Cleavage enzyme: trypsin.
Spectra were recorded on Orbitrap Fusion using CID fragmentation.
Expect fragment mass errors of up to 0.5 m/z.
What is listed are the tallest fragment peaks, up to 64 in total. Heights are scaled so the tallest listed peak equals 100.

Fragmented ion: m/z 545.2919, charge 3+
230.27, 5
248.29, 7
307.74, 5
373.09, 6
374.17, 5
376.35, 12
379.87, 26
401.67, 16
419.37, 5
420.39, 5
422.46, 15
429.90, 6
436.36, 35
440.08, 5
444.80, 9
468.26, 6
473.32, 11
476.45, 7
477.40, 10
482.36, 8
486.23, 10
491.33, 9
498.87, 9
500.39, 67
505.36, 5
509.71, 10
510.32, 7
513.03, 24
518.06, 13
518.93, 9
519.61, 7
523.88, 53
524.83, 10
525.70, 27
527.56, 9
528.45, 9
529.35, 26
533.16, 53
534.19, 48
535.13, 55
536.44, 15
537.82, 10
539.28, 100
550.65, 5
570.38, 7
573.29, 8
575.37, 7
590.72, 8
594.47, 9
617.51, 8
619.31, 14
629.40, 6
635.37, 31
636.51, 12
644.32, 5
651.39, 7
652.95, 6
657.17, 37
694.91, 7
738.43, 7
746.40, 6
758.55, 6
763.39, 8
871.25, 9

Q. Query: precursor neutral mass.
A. Subtract 1.00728 from the m/z and multiply the result by 3: 1632.854 Da.

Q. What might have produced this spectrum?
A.
#1 [TMT6plex]-DHEM[Oxidation]IQTGTK[TMT6plex] (98%)

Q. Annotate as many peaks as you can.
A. 376.35 -> y1+, 379.87 -> b4++, 436.36 -> b5++, 477.40 -> y2+, 482.36 -> b2+, 491.33 -> b6-H2O++, 500.39 -> b6++, 539.28 -> precursor-H2O+++, 635.37 -> y4+, 636.51 -> y4+ M+1, 758.55 -> b4+, 763.39 -> y5+, 871.25 -> b5+

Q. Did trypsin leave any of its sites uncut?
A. No, none.